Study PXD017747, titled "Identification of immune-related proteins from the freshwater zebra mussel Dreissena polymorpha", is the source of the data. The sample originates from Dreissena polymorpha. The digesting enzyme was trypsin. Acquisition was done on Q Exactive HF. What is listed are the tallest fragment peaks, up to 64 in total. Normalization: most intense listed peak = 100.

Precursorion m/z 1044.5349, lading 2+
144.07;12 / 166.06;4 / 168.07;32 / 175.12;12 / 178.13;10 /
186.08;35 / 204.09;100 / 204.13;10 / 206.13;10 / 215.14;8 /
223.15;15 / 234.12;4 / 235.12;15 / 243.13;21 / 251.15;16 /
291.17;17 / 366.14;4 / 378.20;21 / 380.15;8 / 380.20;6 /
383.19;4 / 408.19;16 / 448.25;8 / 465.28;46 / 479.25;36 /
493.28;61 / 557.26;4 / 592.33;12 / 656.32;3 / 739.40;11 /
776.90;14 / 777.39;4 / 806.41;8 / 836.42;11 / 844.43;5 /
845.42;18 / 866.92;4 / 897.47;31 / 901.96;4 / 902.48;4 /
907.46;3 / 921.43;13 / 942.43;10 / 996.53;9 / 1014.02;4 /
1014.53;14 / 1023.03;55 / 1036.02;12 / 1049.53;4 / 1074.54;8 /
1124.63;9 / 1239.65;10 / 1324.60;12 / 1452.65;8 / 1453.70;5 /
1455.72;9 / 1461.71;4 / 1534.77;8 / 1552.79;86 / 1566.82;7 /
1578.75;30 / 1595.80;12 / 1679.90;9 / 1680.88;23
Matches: unknown